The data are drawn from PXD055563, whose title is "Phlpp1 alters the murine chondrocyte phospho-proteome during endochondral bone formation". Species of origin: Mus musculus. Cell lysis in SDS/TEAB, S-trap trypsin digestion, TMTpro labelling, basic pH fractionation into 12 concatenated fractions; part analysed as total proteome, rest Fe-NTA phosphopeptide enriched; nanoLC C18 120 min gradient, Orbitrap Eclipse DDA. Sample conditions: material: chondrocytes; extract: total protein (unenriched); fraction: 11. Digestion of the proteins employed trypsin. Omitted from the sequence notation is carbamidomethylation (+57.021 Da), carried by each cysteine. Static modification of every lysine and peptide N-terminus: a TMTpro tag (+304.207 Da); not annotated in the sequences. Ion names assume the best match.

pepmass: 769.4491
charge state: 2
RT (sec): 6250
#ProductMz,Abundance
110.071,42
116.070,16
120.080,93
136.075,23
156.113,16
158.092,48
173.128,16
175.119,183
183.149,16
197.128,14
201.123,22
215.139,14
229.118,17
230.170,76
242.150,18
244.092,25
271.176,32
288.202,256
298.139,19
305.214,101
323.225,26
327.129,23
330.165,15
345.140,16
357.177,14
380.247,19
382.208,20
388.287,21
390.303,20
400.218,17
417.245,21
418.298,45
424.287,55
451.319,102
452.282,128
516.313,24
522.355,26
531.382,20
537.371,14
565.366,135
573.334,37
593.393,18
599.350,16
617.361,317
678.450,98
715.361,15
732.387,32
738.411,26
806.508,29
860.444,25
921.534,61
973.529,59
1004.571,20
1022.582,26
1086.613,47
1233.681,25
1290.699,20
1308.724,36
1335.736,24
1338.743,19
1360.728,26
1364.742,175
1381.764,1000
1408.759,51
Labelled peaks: imm(F) at 120.080, y_1-NH3 at 158.092, internal-TV-CO at 173.128, y_1 at 175.119, internal-TV at 201.123, internal-VE at 229.118, internal-LQ at 242.150, internal-QD at 244.092, y_2-NH3 at 271.176, y_2 at 288.202, whole tag at 305.214, internal-QDT-H2O at 327.129, internal-TVE at 330.165, internal-QDT at 345.140, internal-LQD at 357.177, y_3-NH3 at 400.218, y_3 at 417.245, a_1 at 424.287, b_1 at 452.282, y_4 at 516.313, a_2 at 537.371, b_2 at 565.366, y_5-H2O at 599.350, y_5 at 617.361, b_3 at 678.450, y_6-NH3 at 715.361, y_6 at 732.387, b_4 at 806.508, y_7 at 860.444, b_5 at 921.534, y_8 at 973.529, b_6-H2O at 1004.571, b_6 at 1022.582, y_9 at 1086.613
Candidate sequences:
  FLLQDTVELR (0.99)
Mods: only the fixed ones
Elemental formula: C64[13C]7H117N15[15N]2O20
Calculated monoisotopic mass: 1536.8836 Da
Intensity explained: 50%
Backbone bonds with an ion: 9 of 9
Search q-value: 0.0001
Protein: Eukaryotic translation initiation factor 4 gamma 2 (Eif4g2, Q62448)
Protein positions: 296-305
Neutral mass: 1536.884 Da
Order taken from the database: none